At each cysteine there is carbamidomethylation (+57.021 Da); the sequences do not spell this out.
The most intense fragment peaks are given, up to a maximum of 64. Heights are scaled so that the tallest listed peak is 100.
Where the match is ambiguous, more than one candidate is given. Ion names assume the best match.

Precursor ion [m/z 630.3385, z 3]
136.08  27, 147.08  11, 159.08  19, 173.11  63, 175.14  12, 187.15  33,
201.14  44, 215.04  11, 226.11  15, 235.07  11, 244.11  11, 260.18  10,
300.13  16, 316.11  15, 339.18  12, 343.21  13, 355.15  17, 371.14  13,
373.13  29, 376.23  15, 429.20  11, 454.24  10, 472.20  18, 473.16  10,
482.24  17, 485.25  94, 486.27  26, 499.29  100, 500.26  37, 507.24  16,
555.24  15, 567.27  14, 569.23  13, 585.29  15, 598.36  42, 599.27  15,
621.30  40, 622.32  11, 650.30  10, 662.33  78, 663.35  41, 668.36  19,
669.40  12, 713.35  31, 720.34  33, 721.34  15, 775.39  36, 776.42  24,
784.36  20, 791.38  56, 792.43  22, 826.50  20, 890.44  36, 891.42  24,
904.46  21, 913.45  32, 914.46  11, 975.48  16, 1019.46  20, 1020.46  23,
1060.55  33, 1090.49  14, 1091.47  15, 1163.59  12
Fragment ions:
175.14  y1 +R
499.29  y4 +PNL
662.33  y5 +Y
775.39  y6 +I
890.44  y7 +D
1019.46  y8 +E
1090.49  y9 +A
300.13  b3 +VAE
472.20  b5 +TA
585.29  b6 +I
482.24  y4-NH3
454.24  b5-H2O
567.27  b6-H2O
668.36  b7-H2O
136.08  imm. Y
663.35  y5 13C
891.42  y7 13C
Possible peptides:
#1 VAETAITLAEDIYPNLR	very strong, 99%
Mods: none; Molecular formula: C84H137N21O28; Calculated monoisotopic mass: 1887.9942 Da; Precursor error: -0.3 ppm; Explained intensity: 32%; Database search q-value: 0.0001; Measured neutral mass: 1887.994 Da

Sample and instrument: The sample was obtained from Trichodesmium erythraeum IMS101. Sample details: strain: IMS101. Protease for the digest: trypsin. These spectra were measured on Orbitrap Fusion. Expect fragment mass errors of up to 0.5 m/z.